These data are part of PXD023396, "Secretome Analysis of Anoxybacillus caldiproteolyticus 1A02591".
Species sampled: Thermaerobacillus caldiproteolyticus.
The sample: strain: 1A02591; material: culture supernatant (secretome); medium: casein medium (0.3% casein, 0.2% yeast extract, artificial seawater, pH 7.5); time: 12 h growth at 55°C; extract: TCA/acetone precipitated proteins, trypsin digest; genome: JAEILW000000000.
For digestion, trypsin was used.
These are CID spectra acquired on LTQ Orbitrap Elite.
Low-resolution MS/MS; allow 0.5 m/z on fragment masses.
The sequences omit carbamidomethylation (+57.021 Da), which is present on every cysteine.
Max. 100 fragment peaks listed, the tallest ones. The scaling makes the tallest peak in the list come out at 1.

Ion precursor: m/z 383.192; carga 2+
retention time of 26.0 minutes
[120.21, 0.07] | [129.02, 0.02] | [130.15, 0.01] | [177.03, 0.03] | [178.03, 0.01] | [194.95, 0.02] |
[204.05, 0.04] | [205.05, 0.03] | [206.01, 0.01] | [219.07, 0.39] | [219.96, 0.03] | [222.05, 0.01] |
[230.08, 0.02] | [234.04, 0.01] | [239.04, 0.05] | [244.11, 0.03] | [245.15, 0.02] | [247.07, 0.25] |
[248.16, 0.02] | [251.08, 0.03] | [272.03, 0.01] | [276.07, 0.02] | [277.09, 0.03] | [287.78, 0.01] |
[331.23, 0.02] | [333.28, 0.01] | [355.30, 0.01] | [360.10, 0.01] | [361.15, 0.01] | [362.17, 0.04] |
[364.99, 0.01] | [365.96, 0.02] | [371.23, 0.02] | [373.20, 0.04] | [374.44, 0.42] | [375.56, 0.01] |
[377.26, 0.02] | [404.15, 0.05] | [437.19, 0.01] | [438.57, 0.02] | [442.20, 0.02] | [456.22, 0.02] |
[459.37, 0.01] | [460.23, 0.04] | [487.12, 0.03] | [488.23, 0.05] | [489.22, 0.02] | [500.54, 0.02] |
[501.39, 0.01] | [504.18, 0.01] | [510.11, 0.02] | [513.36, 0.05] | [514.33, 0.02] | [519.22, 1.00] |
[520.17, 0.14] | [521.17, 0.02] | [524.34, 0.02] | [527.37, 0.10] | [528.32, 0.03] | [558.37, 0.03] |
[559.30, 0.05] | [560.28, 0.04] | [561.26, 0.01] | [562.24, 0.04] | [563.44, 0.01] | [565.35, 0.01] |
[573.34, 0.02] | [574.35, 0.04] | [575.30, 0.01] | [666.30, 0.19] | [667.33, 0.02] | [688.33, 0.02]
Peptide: VFDAEGK
Match confidence: firm, 98%
Also possible: none
Modifications: none
Chemical formula: C34H52N8O12
Bond coverage: 4 of 6
Measured neutral mass: 764.369 Da
Order not shown by the fragments: A4-E5, G6-K7
Interpreted peaks:
imm F	120.21
y2	204.05
a2	219.07
b2	247.07
b3	362.17
parent-H2O 2+	374.44
y4	404.15
y5	519.22
y5 isotope	520.17
b5	562.24
b5 isotope	563.44
y6	666.30
y6 isotope	667.33